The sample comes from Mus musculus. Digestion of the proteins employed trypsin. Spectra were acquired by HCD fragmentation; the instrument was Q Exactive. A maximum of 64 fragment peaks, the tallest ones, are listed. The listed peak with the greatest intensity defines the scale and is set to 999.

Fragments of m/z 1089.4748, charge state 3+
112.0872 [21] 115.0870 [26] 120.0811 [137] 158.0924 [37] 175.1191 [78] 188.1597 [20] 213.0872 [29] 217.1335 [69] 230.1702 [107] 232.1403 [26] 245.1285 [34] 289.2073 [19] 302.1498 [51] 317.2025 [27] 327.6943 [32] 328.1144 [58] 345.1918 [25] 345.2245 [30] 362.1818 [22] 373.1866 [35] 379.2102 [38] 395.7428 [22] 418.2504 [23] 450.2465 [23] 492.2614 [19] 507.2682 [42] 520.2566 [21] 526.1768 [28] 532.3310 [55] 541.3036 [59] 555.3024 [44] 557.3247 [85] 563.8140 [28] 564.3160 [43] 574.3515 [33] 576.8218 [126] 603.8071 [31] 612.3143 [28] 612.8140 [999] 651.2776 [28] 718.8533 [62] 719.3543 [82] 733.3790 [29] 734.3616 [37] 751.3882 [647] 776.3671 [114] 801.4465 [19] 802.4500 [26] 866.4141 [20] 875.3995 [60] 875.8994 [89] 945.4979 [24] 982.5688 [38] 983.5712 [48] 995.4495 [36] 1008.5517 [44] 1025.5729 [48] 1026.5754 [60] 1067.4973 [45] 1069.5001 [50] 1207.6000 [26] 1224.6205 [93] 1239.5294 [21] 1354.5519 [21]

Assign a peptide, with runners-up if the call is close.
1) (tmt)-STRPFSGFDPDDM(ox)DVDEDEDPFGAFGR	almost certain, 99%

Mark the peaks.
y1 at 175.1191, y2 at 232.1403, y3 at 379.2102, y4 at 450.2465, y5 at 507.2682, y7 at 751.3882, y8 at 866.4141, y9 at 995.4495, y11 at 1239.5294, y12 at 1354.5519, b1 at 317.2025, b2 at 418.2504, b3 at 574.3515, b8++ at 555.3024, b9 at 1224.6205, b9++ at 612.8140, b11++ at 718.8533, b12++ at 776.3671, y1-NH3 at 158.0924, y3-NH3 at 362.1818, y7-NH3 at 734.3616, b3-NH3 at 557.3247, b4-NH3++ at 327.6943, b5-NH3 at 801.4465, b7-NH3 at 945.4979, b9-NH3 at 1207.6000, b9-H2O++ at 603.8071, a1 at 289.2073, int. DP at 213.0872, int. PF-CO at 217.1335, int. PF at 245.1285, int. PFG at 302.1498, int. DPD at 328.1144, int. PFGA at 373.1866, int. PFGAF at 520.2566, int. PFSGFD at 651.2776, imm R-NH3 at 112.0872, imm F at 120.0811, whole tag at 230.1702, b11++ 13C at 719.3543

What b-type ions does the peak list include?
b1, b2, b3, b8, b9, b11 and b12.

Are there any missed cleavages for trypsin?
No, none.

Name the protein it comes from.
DnaJ homolog subfamily B member 5 (Dnajb5, O89114), residues 117 to 143.